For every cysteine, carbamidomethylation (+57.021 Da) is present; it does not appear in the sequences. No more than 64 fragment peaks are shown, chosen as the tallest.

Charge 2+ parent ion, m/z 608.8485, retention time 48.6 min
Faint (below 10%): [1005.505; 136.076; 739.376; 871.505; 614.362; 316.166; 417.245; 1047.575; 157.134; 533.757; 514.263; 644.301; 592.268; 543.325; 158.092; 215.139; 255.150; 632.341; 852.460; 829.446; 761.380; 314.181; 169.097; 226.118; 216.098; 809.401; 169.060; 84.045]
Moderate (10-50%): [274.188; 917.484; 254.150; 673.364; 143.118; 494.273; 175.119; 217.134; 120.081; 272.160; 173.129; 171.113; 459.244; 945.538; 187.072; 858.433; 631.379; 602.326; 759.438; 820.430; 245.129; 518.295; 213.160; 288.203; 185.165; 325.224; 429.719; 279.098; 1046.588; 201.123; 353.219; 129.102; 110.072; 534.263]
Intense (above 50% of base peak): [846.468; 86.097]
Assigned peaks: 175.119 [y1]; 288.203 [y2]; 417.245 [y3]; 518.295 [y4]; 631.379 [y5]; 759.438 [y6]; 846.468 [y7]; 945.538 [y8]; 1046.588 [y9]; 171.113 [b2]; 272.160 [b3]; 158.092 [y1-17]; 829.446 [y7-17]; 254.150 [b3-18]; 353.219 [b4-18]; 143.118 [a2]; 173.129 [internal-TV-28]; 201.123 [internal-TV]; 215.139 [internal-LT]; 216.098 [internal-SQ]; 84.045 [immonium E-18]; 86.097 [immonium L/I]
Peptide call: GLTVSQLTELR
Posterior probability: 0.99
Modified residues: none
Elemental formula: C52H93N15O18
Calculated mass: 1215.6823 Da
Precursor mass error: +0.1 ppm
Intensity explained: 47%
Bond coverage: 9 of 10
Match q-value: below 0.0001
Organism: Frankia alni
Observed mass: 1215.682 Da
Likely co-fragmented peptide: IVFPELSEQR (2+), giving 213.160 [b2]; 632.341 [y5]; 761.380 [y6]; 858.433 [y7]; 1005.505 [y8]

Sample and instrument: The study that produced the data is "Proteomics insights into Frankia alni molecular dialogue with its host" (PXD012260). Sample origin: Frankia alni ACN14a. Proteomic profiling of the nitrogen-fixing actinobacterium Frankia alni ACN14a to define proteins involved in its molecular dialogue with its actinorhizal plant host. The sample: strain: ACN14a. Peptides were produced with trypsin as the protease. Data acquired on Q Exactive.